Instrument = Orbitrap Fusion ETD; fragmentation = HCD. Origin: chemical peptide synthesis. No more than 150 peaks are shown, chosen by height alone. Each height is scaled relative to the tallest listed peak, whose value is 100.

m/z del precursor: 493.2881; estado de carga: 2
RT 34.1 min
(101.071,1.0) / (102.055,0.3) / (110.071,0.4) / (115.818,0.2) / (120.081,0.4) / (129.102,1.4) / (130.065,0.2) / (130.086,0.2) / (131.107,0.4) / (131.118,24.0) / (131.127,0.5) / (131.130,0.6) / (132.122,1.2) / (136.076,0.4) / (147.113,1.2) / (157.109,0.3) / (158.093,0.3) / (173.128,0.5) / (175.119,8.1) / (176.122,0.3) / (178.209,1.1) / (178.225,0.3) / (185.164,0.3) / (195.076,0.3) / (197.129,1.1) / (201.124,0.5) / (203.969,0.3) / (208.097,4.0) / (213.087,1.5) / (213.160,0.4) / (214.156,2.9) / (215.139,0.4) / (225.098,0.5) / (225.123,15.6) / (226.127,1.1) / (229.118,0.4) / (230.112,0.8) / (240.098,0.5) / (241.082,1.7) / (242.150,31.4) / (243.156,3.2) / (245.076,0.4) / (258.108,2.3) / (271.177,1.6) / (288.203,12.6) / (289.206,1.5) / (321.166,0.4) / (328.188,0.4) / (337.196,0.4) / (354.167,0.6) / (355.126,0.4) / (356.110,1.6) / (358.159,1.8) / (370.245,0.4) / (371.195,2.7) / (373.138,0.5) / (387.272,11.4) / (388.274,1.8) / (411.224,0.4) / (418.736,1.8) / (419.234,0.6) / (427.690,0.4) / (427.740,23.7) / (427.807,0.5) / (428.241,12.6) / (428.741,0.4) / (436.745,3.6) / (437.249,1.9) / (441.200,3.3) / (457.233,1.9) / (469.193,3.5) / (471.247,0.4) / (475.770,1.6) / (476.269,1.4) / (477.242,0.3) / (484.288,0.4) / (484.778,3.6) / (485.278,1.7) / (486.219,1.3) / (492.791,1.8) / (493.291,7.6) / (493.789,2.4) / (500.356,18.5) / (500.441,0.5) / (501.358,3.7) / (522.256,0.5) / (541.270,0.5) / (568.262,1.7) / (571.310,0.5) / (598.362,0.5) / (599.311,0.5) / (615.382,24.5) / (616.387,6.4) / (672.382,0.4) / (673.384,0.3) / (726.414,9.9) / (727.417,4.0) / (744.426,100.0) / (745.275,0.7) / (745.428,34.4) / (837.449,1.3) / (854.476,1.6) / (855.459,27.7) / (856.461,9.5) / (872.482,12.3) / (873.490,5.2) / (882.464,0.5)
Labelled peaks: 101.071 imm(Q), 102.055 imm(E), 157.109 y1-H2O+, 158.093 y1-NH3+, 175.119 y1+, 176.122 y1+ 13C, 185.164 int LV-CO, 201.124 int DL-CO, 213.160 int LV, 214.156 a2+, 225.123 b2-NH3+, 226.127 b2-NH3+ 13C, 229.118 int DL, 230.112 int QE-CO, 240.098 int QE-H2O, 242.150 b2+, 243.156 b2+ 13C, 245.076 int ED, 258.108 int QE, 271.177 y2-NH3+, 288.203 y2+, 289.206 y2+ 13C, 328.188 int DLV, 354.167 b3-NH3+, 355.126 int QED-H2O, 358.159 int EDL, 370.245 y3-NH3+, 371.195 b3+, 373.138 int QED, 387.272 y3+, 388.274 y3+ 13C, 427.740 y7-H2O++, 428.241 y7-H2O++ 13C, 428.741 y7-H2O++ 13C2, 436.745 y7++, 437.249 y7++ 13C, 457.233 int EDLV, 469.193 b4-NH3+, 484.288 parent-H2O++, 484.778 parent-NH3++, 485.278 parent-NH3++ 13C, 486.219 b4+, 493.291 parent++, 493.789 parent++ 13C, 500.356 y4+, 501.358 y4+ 13C, 598.362 y5-NH3+, 615.382 y5+, 616.387 y5+ 13C, 726.414 y6-H2O+, 727.417 y6-H2O+ 13C, 744.426 y6+, 745.428 y6+ 13C, 854.476 y7-H2O+, 855.459 y7-NH3+, 856.461 y7-NH3+ 13C, 872.482 y7+, 873.490 y7+ 13C
Candidate: LQEDLVLR
P(correct): 0.99
Modifications: none; Elemental formula: C43H76N12O14; Calculated monoisotopic mass: 984.5604 Da; Precursor neutral mass: 984.562 Da; Stretches of unproven order: none